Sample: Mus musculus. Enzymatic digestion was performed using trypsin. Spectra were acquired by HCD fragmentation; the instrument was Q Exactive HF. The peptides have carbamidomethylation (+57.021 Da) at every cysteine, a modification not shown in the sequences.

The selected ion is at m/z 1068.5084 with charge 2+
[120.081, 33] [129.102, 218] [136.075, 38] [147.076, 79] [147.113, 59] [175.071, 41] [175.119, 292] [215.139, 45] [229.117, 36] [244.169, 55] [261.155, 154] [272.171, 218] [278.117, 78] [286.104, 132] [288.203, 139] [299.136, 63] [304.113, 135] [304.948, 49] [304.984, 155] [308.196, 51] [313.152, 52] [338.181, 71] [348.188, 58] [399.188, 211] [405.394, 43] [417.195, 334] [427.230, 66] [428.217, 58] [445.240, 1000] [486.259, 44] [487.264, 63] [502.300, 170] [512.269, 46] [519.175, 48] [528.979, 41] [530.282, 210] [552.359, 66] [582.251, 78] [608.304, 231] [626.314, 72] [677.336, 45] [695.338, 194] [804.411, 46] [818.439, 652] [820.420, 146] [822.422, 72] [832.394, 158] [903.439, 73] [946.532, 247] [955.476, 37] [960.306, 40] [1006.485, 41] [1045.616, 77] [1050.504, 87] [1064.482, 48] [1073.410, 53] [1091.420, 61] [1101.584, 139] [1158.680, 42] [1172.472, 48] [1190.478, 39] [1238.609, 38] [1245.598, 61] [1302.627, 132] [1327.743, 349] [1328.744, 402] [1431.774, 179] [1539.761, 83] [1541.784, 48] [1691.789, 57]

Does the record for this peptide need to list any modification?
No, none to report.

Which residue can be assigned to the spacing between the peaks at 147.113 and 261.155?
Here the gap is 114.042, a match for asparagine (N) with its residue mass of 114.043.

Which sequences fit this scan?
SSDGGDGEGSELVKPLYPSNK (confidence 0.99)

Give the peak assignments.
147.11 → y1
261.16 → y2
348.19 → y3
445.24 → y4
608.30 → y5
818.44 → y7
946.53 → y8
1045.62 → y9
1158.68 → y10
1431.77 → y13
175.07 → b2
519.18 → b6
1091.42 → b12
1190.48 → b13
1691.79 → b17
129.10 → y1-H2O
427.23 → y4-H2O
428.22 → y4-NH3
960.31 → b11-H2O
1073.41 → b12-H2O
1172.47 → b13-H2O
147.08 → a2
299.14 → internal PSN
502.30 → internal KPLY
136.08 → Imm-Y

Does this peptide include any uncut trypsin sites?
The peptide contains none.

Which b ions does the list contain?
b2, b6, b12, b13 and b17.

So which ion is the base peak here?
The m/z 445.240 peak is y4, meaning the last 4 residues (PSNK), charge 1+.

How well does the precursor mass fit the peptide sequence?
Using the theoretical m/z of 1068.5082, one obtains an error of +0.2 ppm.